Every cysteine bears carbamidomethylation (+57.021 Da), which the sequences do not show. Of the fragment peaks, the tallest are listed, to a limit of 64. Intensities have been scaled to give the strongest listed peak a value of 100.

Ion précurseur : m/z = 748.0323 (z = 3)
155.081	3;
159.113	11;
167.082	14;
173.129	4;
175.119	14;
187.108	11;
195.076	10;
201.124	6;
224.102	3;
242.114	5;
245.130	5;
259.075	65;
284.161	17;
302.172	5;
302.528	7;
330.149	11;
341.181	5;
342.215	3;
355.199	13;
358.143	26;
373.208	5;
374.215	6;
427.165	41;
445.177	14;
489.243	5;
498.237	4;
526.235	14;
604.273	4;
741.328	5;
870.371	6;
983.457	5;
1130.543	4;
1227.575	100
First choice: [-17.0265]-QM[+15.9949]VSVATSLVPFLEHDDAQR (confident)
Modified residues: cyclisation to pyroglutamate on the N-terminus and oxidation on M2
Elemental formula: C97H152N26O33S
Precursor mass error: +0.7 ppm
Explained intensity: 87%
Bond coverage: 11 of 19
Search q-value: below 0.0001
Order not shown by the fragments: Q1-M2, V5-V10, P11-F12, A18-Q19
Annotated peaks: 1227.575 [y10] | 259.075 [b2] | 427.165 [b4-H2O] | 358.143 [b3] | 284.161 [internal TSL-H2O] | 445.177 [b4] | 526.235 [b5-H2O] | 175.119 [y1] | 187.108 [internal VS] | 159.113 [internal VS-CO] | 330.149 [a3] | 195.076 [b2-CH4SO] | 374.215 [y3] | 870.371 [y7] | 201.124 [internal SL] | 983.457 [y8] | 741.328 [y6] | 373.208 [internal ATSL] | 489.243 [y4] | 245.130 [internal PF] | 302.172 [internal TSL] | 604.273 [y5] | 173.129 [internal SL-CO]

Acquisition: Taxonomy: Microbacterium sp. Peptides were generated by digestion with trypsin. The instrument was Q Exactive HF.